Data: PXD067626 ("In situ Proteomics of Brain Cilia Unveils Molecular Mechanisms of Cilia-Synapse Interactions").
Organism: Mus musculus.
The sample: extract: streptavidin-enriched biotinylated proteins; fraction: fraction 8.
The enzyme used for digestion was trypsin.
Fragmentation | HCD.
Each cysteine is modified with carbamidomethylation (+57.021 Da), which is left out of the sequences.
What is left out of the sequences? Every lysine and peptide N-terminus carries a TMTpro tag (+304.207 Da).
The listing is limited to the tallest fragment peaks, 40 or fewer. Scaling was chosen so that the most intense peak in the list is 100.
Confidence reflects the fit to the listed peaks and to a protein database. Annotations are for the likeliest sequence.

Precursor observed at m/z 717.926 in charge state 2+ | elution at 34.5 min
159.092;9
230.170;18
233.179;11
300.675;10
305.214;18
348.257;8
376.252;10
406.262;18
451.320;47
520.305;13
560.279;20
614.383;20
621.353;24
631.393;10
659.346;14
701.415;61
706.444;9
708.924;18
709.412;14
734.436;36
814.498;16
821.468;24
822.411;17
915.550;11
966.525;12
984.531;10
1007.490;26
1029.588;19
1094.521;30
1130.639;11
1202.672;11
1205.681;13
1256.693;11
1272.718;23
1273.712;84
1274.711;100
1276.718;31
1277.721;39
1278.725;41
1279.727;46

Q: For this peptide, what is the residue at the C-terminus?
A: K, lysine.

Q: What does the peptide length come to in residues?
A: Length: 7 residues.

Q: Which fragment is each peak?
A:
  451.32 y1 +K
  614.38 y2 +Y
  701.42 y3 +S
  814.50 y4 +I
  915.55 y5 +T
  1029.59 y6 +N
  406.26 b1 +T
  520.31 b2 +N
  621.35 b3 +T
  734.44 b4 +I
  821.47 b5 +S
  984.53 b6 +Y
  966.53 b6-H2O
  706.44 a4
  708.92 prec-H2O++
  709.41 prec-NH3++
  305.21 tag ion

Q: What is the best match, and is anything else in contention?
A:
* TNTISYK (99%)

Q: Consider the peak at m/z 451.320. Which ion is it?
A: For m/z 451.320, the assignment is y1: the last residue (K), charge 1+.

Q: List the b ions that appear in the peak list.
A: b1, b2, b3, b4, b5 and b6.

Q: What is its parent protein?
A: DENN domain containing 4A (Dennd4a, E9Q8V6), residues 203 to 209.

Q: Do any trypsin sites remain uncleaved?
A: None present.